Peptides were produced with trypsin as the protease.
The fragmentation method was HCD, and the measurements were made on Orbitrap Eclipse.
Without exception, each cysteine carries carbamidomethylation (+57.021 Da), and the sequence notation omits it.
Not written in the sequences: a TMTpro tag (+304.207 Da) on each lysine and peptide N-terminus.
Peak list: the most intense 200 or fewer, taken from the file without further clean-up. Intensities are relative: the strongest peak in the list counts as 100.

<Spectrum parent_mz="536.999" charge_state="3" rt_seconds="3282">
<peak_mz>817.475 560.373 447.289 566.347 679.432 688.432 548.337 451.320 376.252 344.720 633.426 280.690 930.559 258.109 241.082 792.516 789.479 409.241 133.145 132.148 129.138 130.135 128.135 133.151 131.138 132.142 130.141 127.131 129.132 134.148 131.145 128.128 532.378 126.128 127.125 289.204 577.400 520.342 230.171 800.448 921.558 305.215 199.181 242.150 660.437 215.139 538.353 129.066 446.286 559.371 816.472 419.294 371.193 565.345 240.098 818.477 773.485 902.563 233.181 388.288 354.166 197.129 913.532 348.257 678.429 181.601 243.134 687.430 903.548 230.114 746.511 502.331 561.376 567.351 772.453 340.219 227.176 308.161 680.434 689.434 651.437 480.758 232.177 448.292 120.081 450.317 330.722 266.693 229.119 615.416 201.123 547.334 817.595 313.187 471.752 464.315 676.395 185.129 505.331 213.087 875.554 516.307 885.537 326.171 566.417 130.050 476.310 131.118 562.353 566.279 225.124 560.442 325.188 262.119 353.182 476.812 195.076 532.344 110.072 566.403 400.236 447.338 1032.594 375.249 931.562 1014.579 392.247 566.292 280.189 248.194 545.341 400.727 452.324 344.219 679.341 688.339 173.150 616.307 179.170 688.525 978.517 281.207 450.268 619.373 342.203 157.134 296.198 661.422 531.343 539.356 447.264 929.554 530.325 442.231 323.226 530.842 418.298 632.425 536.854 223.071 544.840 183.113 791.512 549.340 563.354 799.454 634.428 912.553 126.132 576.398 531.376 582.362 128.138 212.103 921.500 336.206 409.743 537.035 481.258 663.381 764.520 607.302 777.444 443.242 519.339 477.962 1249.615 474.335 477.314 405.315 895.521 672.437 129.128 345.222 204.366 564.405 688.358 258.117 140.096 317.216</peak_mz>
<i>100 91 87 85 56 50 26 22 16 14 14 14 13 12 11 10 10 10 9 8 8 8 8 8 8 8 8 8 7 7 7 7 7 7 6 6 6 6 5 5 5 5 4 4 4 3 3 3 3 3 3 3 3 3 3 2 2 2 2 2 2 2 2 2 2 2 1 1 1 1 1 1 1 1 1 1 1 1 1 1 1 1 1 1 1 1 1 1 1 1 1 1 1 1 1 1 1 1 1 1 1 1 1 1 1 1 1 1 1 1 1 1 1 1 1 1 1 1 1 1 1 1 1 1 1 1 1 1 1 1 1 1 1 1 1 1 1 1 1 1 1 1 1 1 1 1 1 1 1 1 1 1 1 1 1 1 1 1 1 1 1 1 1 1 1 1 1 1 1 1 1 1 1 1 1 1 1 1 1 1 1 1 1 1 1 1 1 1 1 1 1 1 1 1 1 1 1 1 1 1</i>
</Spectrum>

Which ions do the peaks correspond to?
451.32	y1
566.35	y2
679.43	y3
340.22	y3++
792.52	y4
921.56	y5
376.25	b1
447.29	b2
560.37	b3
688.43	b4
817.48	b5
930.56	b6
548.34	y2-H2O
661.42	y3-H2O
903.55	y5-H2O
1032.59	y6-NH3
516.31	y6-H2O++
800.45	b5-NH3
912.55	b6-H2O
913.53	b6-NH3
348.26	a1
419.29	a2
532.38	a3
660.44	a4
789.48	a5
902.56	a6
157.13	int. AL-CO
185.13	int. AL
199.18	int. LL-CO
201.12	int. LS[Formyl]-CO
215.14	int. EL-CO
225.12	int. EL-H2O
227.18	int. LL
229.12	int. LS[Formyl]
230.11	int. QE-CO
240.10	int. QE-H2O
242.15	int. LQ
243.13	int. EL
258.11	int. QE
313.19	int. ALQ
342.20	int. LLS[Formyl]
353.18	int. LQE-H2O
371.19	int. LQE
442.23	int. ALQE
305.22	cleaved tag
126.13	reporter ion
126.13	reporter ion
127.13	reporter ion
127.13	reporter ion
128.13	reporter ion
128.14	reporter ion
128.14	reporter ion
129.13	reporter ion
129.13	reporter ion
129.14	reporter ion
130.14	reporter ion
130.14	reporter ion
131.14	reporter ion
131.15	reporter ion
132.14	reporter ion
132.15	reporter ion
133.15	reporter ion
133.15	reporter ion
134.15	reporter ion
448.29	b2 isotope
452.32	y1 isotope
549.34	y2-H2O isotope
561.38	b3 isotope
567.35	y2 isotope
680.43	y3 isotope
689.43	b4 isotope
818.48	b5 isotope
931.56	b6 isotope

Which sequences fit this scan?
AALQELLS[Formyl]K - good

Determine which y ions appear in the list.
y1, y2, y3, y4 and y5.

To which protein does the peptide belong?
Small ribosomal subunit protein eS25 (Rps25, P62852), residues 86 to 94.

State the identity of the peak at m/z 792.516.
At m/z 792.516 the ion is y4, which denotes the last 4 residues (LLSK), charge 1+.